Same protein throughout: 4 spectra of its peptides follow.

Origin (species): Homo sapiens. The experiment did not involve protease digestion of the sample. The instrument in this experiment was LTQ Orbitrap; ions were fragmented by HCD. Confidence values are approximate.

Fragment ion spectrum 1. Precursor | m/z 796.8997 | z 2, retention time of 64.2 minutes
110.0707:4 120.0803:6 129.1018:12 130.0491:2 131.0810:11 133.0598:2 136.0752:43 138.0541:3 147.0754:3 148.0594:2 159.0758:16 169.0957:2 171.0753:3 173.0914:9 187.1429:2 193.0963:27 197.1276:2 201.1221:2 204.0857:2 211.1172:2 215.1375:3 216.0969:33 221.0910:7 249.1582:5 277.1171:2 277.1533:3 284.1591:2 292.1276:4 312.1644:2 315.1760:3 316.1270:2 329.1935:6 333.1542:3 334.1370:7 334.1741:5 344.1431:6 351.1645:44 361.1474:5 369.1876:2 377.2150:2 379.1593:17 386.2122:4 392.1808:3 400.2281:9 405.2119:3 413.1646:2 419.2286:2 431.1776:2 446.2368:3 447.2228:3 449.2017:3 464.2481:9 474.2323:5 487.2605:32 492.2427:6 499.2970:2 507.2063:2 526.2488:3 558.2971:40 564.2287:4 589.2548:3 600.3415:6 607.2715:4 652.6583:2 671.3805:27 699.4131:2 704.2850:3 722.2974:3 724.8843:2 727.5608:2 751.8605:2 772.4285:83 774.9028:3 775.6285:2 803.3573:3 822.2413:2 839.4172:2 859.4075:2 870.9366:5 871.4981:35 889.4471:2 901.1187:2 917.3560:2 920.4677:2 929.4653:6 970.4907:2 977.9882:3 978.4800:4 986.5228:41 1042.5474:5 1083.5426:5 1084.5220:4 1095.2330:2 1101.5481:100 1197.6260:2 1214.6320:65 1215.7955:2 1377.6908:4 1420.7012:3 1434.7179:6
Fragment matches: y11 1101.5481 | y8 772.4285 | y12 1214.6320 | a4 351.1645 | imm. Y 136.0752 | y10 986.5228 | y6 558.2971 | y9 871.4981 | b3 216.0969 | y5 487.2605 | y7 671.3805 | int. GY-CO 193.0963 | b4 379.1593 | b2 159.0758 | a2 131.0810 | y2 173.0914 | y4 400.2281 | a5 464.2481 | int. GY 221.0910 | int. LDD 344.1431 | b5 492.2427 | y14 1434.7179 | y3 329.1935 | b4-H2O 361.1474 | y11-H2O 1083.5426 | int. YL-CO 249.1582 | b5-H2O 474.2323 | int. GYL 334.1741 | int. ASAR 386.2122 | y13 1377.6908 | b6 607.2715 | int. AGY 292.1276 | y11-NH3 1084.5220 | b7-H2O 704.2850 | int. TL 215.1375 | int. YLD 392.1808 | int. AGYL 405.2119 | b7 722.2974 | int. GYLD 449.2017 | int. SAR 315.1760 | b8-H2O 803.3573 | b14 1420.7012 | int. YL 277.1533 | b6-H2O 589.2548 | int. VT 201.1221 | int. YLDD 507.2063 | y3-NH3 312.1644 | int. TL-CO 187.1429 | int. TL-H2O 197.1276 | int. DDVT 431.1776
Candidates, best first:
1) SAGYLDDVTLASARPG (0.99)

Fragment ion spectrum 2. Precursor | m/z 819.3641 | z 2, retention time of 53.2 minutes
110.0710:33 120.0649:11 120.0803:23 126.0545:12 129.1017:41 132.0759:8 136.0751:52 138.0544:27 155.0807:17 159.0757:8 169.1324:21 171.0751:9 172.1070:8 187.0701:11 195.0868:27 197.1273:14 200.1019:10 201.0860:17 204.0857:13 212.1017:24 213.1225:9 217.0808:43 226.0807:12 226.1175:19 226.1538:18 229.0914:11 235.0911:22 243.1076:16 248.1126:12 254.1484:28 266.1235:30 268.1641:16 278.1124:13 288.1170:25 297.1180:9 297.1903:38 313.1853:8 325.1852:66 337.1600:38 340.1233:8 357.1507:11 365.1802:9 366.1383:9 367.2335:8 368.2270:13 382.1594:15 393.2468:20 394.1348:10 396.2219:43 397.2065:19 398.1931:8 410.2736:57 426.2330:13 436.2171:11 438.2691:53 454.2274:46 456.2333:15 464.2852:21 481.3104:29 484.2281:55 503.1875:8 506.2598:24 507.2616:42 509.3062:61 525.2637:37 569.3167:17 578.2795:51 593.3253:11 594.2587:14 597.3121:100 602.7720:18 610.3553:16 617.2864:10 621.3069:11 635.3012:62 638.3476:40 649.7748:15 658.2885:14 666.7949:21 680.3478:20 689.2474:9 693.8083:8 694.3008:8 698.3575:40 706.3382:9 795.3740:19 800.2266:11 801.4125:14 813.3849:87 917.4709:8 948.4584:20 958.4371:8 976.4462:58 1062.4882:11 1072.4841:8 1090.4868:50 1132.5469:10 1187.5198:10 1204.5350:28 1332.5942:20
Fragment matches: b6 597.3121 | b8 813.3849 | b9 976.4462 | b5 484.2281 | imm. Y 136.0751 | b10 1090.4868 | y2-H2O 217.0808 | b7 698.3575 | b4 337.1600 | imm. H 110.0710 | b3 266.1235 | b11 1204.5350 | b2 195.0868 | y3-H2O 288.1170 | imm. F 120.0803 | y2 235.0911 | b12++ 666.7949 | b12 1332.5942 | b7-H2O 680.3478 | a9 948.4584 | b8-H2O 795.3740 | b11++ 602.7720 | a6 569.3167 | a5 456.2333 | b11-NH3++ 594.2587 | b12-NH3++ 658.2885 | b3-H2O 248.1126 | y1 120.0649 | a10 1062.4882 | int. NNQ 357.1507 | int. GAA 200.1019 | b8-H2O++ 398.1931 | b13-NH3++ 693.8083 | b9-H2O 958.4371 | b10-H2O 1072.4841
Candidates, best first:
1) HGAAFLTDYNNQADT (0.99)

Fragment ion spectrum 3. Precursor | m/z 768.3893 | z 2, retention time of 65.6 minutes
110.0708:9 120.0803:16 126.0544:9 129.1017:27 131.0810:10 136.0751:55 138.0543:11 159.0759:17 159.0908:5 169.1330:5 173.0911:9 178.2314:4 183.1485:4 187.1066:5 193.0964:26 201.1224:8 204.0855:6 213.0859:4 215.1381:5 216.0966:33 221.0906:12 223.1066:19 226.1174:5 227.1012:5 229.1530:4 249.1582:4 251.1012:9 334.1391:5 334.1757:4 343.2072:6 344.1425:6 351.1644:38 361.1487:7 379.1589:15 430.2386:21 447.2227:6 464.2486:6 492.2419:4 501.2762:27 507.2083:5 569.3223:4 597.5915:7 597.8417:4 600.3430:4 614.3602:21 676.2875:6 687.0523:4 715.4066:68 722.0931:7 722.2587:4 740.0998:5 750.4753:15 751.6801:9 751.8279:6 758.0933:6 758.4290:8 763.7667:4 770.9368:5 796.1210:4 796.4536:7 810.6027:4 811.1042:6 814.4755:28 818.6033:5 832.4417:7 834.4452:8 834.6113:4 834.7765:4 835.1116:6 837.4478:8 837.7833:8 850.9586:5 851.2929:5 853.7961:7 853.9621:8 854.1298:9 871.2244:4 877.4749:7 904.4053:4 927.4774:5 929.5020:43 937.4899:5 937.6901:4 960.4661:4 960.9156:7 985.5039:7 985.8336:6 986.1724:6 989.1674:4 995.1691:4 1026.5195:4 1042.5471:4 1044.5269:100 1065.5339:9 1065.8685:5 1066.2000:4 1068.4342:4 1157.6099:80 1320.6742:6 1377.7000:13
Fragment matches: y10 1044.5269 | y11 1157.6099 | y7 715.4066 | imm. Y 136.0751 | y9 929.5020 | a4 351.1644 | b3 216.0966 | y8 814.4755 | y5 501.2762 | int. GY-CO 193.0964 | y4 430.2386 | y6 614.3602 | b2 159.0759 | b4 379.1589 | y13 1377.7000 | int. GY 221.0906 | a2 131.0810 | int. VT 201.1224 | b4-H2O 361.1487 | y12 1320.6742 | a5 464.2486 | y3 343.2072 | int. LDD 344.1425 | int. TL 215.1381 | int. YLDD 507.2083 | int. GYL 334.1757 | y10-H2O 1026.5195 | b5 492.2419 | b9-H2O 904.4053
Candidates, best first:
1) SAGYLDDVTLASARP (0.99)

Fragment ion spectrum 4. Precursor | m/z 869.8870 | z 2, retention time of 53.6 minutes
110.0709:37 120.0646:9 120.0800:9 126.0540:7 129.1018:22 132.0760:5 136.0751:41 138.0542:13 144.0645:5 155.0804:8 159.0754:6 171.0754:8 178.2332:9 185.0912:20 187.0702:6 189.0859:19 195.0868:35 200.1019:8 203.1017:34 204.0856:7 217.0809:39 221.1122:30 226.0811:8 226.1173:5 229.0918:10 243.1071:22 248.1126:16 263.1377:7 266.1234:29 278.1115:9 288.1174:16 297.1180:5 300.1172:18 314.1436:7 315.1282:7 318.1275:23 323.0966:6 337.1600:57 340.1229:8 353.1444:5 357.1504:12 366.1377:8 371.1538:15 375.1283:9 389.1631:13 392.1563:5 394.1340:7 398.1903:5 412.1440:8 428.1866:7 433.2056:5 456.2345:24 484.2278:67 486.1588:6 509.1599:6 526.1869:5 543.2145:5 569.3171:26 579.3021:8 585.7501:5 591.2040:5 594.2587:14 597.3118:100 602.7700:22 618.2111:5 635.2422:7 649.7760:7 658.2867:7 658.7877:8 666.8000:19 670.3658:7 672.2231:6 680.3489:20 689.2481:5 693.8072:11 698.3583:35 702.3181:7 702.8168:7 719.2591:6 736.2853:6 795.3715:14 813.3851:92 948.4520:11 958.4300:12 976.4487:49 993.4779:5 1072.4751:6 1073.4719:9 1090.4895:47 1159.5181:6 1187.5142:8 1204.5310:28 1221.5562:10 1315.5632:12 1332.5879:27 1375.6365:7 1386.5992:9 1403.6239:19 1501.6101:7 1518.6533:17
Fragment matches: b6 597.3118 | b8 813.3851 | b5 484.2278 | b4 337.1600 | b9 976.4487 | b10 1090.4895 | imm. Y 136.0751 | int. TD 217.0809 | imm. H 110.0709 | b7 698.3583 | b2 195.0868 | y2-H2O 203.1017 | y2 221.1122 | b3 266.1234 | b11 1204.5310 | b12 1332.5879 | a6 569.3171 | a5 456.2345 | y3-H2O 318.1275 | b11++ 602.7700 | int. NQ 243.1071 | b7-H2O 680.3489 | b12++ 666.8000 | b13 1403.6239 | int. TD-CO 189.0859 | b14 1518.6533 | int. ADT 288.1174 | b3-H2O 248.1126 | b8-H2O 795.3715 | b11-NH3++ 594.2587 | y4-H2O 389.1631 | b9-H2O 958.4300 | int. NNQ 357.1504 | b12-NH3 1315.5632 | a9 948.4520 | b13-NH3++ 693.8072 | int. NN 229.0918 | int. YN 278.1115 | y1 120.0646 | imm. F 120.0800 | b10-NH3 1073.4719 | b13-NH3 1386.5992 | b11-NH3 1187.5142 | b6-H2O 579.3021 | b12-NH3++ isotope 658.7877 | int. QA 200.1019 | int. NQA 314.1436 | b12-NH3++ 658.2867 | a7 670.3658 | a13 1375.6365 | b13++ isotope 702.8168 | b13++ 702.3181 | int. NNQA 428.1866 | int. QAD 315.1282 | int. AD-CO 159.0754 | int. AD 187.0702 | b10-H2O 1072.4751 | int. YNN 392.1563 | b8-H2O++ 398.1903
Candidates, best first:
1) HGAAFLTDYNNQADTT (0.99)

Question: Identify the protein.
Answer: Laminin subunit gamma-1 (LAMC1, P11047).